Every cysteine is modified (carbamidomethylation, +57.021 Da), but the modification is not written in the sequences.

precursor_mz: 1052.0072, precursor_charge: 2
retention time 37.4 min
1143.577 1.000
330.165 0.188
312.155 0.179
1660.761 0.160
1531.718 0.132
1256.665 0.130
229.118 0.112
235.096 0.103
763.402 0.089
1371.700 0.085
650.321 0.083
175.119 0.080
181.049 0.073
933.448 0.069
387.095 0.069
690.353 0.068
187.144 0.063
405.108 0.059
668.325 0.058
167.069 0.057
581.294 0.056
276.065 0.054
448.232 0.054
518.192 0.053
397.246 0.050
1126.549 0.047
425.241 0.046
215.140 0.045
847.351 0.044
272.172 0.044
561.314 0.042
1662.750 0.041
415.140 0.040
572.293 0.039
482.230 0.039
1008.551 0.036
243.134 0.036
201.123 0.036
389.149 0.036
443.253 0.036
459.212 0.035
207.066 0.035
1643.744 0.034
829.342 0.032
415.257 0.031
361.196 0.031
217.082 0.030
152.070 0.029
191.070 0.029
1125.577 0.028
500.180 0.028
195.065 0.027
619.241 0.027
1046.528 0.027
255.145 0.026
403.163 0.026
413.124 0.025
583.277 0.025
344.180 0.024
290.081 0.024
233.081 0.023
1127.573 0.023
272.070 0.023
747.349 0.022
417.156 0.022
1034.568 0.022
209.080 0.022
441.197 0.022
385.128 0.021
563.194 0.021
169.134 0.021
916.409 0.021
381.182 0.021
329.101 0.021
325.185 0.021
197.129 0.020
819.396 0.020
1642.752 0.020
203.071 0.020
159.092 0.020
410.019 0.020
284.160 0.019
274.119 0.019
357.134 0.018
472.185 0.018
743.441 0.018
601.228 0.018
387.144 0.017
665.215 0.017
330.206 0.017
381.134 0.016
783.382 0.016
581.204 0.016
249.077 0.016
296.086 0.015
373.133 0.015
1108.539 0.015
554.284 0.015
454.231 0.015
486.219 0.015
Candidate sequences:
1) LDTIECDIPINEELSWR (confidence 0.99)
Chemical formula: C91H143N23O32S; Calculated monoisotopic mass: 2101.9990 Da; Precursor error: +0.4 ppm; Bond coverage: 15 of 16; Neutral mass: 2102.000 Da; Stretches of unproven order: L1-D2
Fragment ions: 159.09 = imm. W; 175.12 = y1; 187.14 = internal-TI-28; 197.13 = internal-TI-18; 201.12 = a2; 215.14 = internal-TI; 217.08 = internal-DT; 229.12 = b2; 243.13 = internal-IE; 272.07 = internal-EC-18; 274.12 = internal-SW; 276.07 = internal-CD; 290.08 = internal-EC; 312.16 = b3-18; 325.19 = internal-PIN; 330.17 = b3; 344.18 = internal-TIE; 361.20 = y2; 373.13 = internal-NEE; 387.10 = internal-ECD-18; 389.15 = internal-CDI; 403.16 = internal-IEC; 405.11 = internal-ECD; 415.26 = a4; 425.24 = b4-18; 443.25 = b4; 448.23 = y3; 454.23 = internal-PINE; 459.21 = internal-DTIE; 486.22 = internal-INEE; 518.19 = internal-IECD; 554.28 = b5-18; 561.31 = y4; 572.29 = b5; 690.35 = y5; 819.40 = y6; 829.34 = b7-18; 847.35 = b7; 916.41 = y7-17; 933.45 = y7; 1046.53 = y8; 1125.58 = y9-18; 1126.55 = y9-17; 1143.58 = y9; 1256.67 = y10; 1371.70 = y11; 1531.72 = y12; 1642.75 = y13-18; 1643.74 = y13-17; 1660.76 = y13

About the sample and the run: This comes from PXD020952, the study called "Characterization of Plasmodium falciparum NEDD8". Sampled organism(s): Plasmodium falciparum D10. Sample conditions: strain: D10; material: asexual erythrocytic stage parasites (saponin-isolated); treatment: anti-HA immunoprecipitation; medium: RPMI1640-albumax in human erythrocytes; time: asynchronous culture; extract: anti-HA immunoprecipitate, in-gel trypsin digest. The proteins underwent trypsin digestion. Instrument: Q Exactive HF; fragmentation: HCD.